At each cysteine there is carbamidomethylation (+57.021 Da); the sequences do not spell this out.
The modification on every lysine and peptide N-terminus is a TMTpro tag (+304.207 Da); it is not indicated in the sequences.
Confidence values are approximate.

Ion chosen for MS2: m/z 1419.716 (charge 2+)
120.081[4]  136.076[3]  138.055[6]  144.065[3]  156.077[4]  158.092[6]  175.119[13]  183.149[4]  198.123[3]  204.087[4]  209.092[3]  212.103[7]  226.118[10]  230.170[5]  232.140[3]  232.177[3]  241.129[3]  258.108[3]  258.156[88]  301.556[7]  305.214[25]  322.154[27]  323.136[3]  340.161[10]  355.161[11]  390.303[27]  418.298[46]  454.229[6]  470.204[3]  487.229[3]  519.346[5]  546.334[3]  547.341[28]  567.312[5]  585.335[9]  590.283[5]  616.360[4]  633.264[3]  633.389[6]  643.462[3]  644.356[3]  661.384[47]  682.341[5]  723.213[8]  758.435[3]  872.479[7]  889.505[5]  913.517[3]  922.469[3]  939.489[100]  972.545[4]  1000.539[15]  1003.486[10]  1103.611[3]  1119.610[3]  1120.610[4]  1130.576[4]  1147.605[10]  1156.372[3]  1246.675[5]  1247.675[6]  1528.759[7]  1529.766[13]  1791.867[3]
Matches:
1) IENPNQFVPLYTDPQEVLDM[Oxidation]R, probability 0.99
Mods: oxidation on M20
Formula: C120[13C]7H197N29[15N]2O40S
Calculated monoisotopic mass: 2837.4230 Da
Matched intensity: 84%
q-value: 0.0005
From protein: Beta-adducin (Add2, Q05764)
Position in protein: 479-499
Species: Rattus norvegicus
Precursor neutral mass: 2837.417 Da
Stretches of unproven order: P9-D13, P14-D19
Annotation:
120.081[4] [imm F]  136.076[3] [imm Y]  138.055[6] [?]  144.065[3] [?]  156.077[4] [?]  158.092[6] [y1-NH3]  175.119[13] [y1]  183.149[4] [?]  198.123[3] [?]  204.087[4] [?]  209.092[3] [?]  212.103[7] [?]  226.118[10] [?]  230.170[5] [?]  232.140[3] [?]  232.177[3] [?]  241.129[3] [?]  258.108[3] [?]  258.156[88] [y2-CH4SO]  301.556[7] [?]  305.214[25] [tag ion]  322.154[27] [y2]  323.136[3] [?]  340.161[10] [int PNQ]  355.161[11] [int PQE]  390.303[27] [a1]  418.298[46] [b1]  454.229[6] [int PQEV]  470.204[3] [?]  487.229[3] [int PNQF]  519.346[5] [a2]  546.334[3] [?]  547.341[28] [b2]  567.312[5] [int PQEVL]  585.335[9] [y5-CH4SO]  590.283[5] [int PLYTD]  616.360[4] [?]  633.264[3] [?]  633.389[6] [a3]  643.462[3] [?]  644.356[3] [b3-NH3]  661.384[47] [b3]  682.341[5] [int PQEVLD]  723.213[8] [?]  758.435[3] [b4]  872.479[7] [b5]  889.505[5] [?]  913.517[3] [?]  922.469[3] [?]  939.489[100] [y8-CH4SO]  972.545[4] [a6]  1000.539[15] [b6]  1003.486[10] [y8]  1103.611[3] [?]  1119.610[3] [a7]  1120.610[4] [a7 13C]  1130.576[4] [b7-NH3]  1147.605[10] [b7]  1156.372[3] [?]  1246.675[5] [b8]  1247.675[6] [b8 13C]  1528.759[7] [y13-CH4SO]  1529.766[13] [y13-CH4SO 13C]  1791.867[3] [?]

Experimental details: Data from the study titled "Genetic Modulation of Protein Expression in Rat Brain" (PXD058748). Species of origin: Rattus norvegicus. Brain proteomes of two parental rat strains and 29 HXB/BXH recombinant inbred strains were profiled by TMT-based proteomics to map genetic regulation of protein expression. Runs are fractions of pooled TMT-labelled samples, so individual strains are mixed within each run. Experimental condition: material: whole brain. The digestion used trypsin. Acquisition details: instrument Orbitrap Fusion, fragmentation HCD.